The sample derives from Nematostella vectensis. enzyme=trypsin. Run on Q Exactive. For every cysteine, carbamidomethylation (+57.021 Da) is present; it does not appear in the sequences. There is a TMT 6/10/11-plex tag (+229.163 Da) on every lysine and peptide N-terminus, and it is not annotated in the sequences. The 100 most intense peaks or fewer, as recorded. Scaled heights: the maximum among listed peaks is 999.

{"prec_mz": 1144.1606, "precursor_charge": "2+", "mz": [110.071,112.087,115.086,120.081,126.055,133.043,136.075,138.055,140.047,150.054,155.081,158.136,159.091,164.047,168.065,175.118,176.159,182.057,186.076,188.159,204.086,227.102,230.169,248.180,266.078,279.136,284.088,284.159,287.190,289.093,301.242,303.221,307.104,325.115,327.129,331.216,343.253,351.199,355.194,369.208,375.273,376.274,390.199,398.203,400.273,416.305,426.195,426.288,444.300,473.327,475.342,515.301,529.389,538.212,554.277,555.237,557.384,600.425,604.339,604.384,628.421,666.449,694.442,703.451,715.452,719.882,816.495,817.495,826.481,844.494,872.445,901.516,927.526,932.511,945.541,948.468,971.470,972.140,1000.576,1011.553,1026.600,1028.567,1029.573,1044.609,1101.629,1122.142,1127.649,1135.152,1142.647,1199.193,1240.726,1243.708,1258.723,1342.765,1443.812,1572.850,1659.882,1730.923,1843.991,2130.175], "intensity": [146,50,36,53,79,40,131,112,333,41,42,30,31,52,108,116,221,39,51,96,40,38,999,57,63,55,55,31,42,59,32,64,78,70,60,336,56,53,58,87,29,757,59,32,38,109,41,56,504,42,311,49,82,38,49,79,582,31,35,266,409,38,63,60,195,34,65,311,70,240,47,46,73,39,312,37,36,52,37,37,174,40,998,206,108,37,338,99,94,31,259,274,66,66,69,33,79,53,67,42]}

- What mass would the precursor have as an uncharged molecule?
  Mass (neutral) 2286.307 Da, computed as (m/z − 1.00728) × 2.

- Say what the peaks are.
  376.274 y_1 +K | 475.342 y_2 +V | 604.384 y_3 +E | 703.451 y_4 +V | 817.495 y_5 +N | 1029.573 y_7 +PD | 1243.708 y_9 +TI | 1342.765 y_10 +V | 1443.812 y_11 +T | 1572.850 y_12 +E | 1659.882 y_13 +S | 1730.923 y_14 +A | 331.216 b_1 +T | 444.300 b_2 +I | 557.384 b_3 +L | 628.421 b_4 +A | 715.452 b_5 +S | 844.494 b_6 +E | 945.541 b_7 +T | 1044.609 b_8 +V | 1011.553 y_7-H2O | 426.288 b_2-H2O | 826.481 b_6-H2O | 927.526 b_7-H2O | 1026.600 b_8-H2O | 1127.649 b_9-H2O | 1240.726 b_10-H2O | 303.221 a_1 | 416.305 a_2 | 529.389 a_3 | 600.425 a_4 | 816.495 a_6 | 1135.152 precursor-H2O++ | 327.129 internal-PDN | 426.195 internal-PDNV | 555.237 internal-PDNVE | 230.169 whole tag

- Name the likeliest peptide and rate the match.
  TILASETVTIPDNVEVK
Confidence: 99%

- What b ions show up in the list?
  b1, b2, b3, b4, b5, b6, b7 and b8.

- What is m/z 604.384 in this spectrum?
  The signal at m/z 604.384 is annotated y_3: the last 3 residues (EVK), charge 1+.

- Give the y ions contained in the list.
  y1, y2, y3, y4, y5, y7, y9, y10, y11, y12, y13 and y14.